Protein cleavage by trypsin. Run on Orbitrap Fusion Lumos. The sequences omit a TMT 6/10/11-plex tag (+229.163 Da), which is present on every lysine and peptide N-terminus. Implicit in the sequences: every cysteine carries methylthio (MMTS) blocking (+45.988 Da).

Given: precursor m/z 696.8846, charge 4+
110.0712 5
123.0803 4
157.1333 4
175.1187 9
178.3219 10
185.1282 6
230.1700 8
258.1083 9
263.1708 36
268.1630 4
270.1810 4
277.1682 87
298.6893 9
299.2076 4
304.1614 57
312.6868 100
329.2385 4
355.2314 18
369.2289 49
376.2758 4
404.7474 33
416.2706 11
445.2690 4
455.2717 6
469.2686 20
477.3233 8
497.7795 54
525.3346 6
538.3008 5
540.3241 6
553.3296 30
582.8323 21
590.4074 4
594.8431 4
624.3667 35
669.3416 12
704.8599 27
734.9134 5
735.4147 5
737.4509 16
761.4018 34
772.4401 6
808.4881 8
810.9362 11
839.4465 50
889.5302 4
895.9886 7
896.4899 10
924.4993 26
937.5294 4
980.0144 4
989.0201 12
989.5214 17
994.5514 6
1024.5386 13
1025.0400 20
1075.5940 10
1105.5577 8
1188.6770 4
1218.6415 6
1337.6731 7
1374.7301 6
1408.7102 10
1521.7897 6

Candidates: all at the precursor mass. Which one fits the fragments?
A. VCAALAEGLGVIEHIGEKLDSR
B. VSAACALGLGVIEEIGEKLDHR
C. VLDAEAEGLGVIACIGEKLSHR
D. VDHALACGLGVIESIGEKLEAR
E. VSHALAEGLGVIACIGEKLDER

Candidate E. Number of matched b and y ions: 2 for A, 3 for B, 2 for C, 3 for D and 35 for E.

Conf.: confident
Fragment annotation:
312.6868: b4²⁺
277.1682: b3²⁺
304.1614: y2
497.7795: b8²⁺
839.4465: y13²⁺
369.2289: b5²⁺
624.3667: b4
761.4018: y11²⁺
404.7474: b6²⁺
553.3296: b3
704.8599: y10²⁺
924.4993: y15²⁺
582.8323: b10²⁺
469.2686: b7²⁺
1025.0400: y17²⁺ M+1
989.5214: y16²⁺ M+1
737.4509: b5
1024.5386: y17²⁺
989.0201: y16²⁺
669.3416: y9²⁺
416.2706: b2
810.9362: y12²⁺
1075.5940: y7
1408.7102: y10
896.4899: y14²⁺ M+1
258.1083: internal AEG
175.1187: y1
230.1700: whole tag
808.4881: b6
1337.6731: y9
895.9886: y14²⁺
185.1282: internal AL
994.5514: b8
1521.7897: y11
525.3346: a3
110.0712: immonium H
538.3008: y7²⁺
937.5294: b7
157.1333: internal AL-CO
268.1630: b3-H2O²⁺
329.2385: b1
1188.6770: y8
594.8431: y8²⁺
270.1810: internal LGV
445.2690: y5²⁺
889.5302: y5
980.0144: y16-H2O²⁺